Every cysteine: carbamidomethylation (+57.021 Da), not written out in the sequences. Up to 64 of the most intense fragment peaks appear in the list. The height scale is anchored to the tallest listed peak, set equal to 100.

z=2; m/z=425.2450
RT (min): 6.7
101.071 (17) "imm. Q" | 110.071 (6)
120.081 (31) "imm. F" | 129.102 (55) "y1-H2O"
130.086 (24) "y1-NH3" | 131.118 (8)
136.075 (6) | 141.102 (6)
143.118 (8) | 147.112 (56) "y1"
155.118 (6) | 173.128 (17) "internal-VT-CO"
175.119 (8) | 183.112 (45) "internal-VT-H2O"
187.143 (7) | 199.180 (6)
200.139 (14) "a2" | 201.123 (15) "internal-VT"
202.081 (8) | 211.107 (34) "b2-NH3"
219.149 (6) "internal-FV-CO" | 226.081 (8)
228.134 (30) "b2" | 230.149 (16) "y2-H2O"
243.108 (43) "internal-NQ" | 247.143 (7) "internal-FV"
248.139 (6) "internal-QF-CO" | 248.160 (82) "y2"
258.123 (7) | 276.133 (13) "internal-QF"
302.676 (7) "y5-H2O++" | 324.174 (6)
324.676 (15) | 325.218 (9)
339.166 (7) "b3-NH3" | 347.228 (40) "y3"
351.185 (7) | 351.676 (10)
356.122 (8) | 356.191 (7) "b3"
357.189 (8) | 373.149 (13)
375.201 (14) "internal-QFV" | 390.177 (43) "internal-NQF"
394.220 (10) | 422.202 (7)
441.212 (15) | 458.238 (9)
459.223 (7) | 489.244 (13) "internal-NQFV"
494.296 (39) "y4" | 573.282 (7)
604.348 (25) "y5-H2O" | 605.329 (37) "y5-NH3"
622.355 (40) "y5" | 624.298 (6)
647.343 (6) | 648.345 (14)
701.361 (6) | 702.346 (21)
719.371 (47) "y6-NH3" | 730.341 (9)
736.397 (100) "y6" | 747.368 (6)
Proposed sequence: LNQFVTK
Reliability: secure, 99%
Other contenders: -
Modified residues: none
Chemical formula: C39H64N10O11
Monoisotopic mass: 848.4756 Da
Precursor mass error: -0.2 ppm
Cleavages seen: 6 of 6
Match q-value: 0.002
Organism: Dictyostelium discoideum
Residues the ladder does not order: none

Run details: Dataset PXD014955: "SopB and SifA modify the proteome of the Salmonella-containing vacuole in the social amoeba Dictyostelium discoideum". The study covers Dictyostelium discoideum and Salmonella enterica subsp. enterica serovar Typhimurium str. 14028S. Sample conditions: fraction: gel slice 3. The sample was digested using trypsin. Setup: Q Exactive, HCD.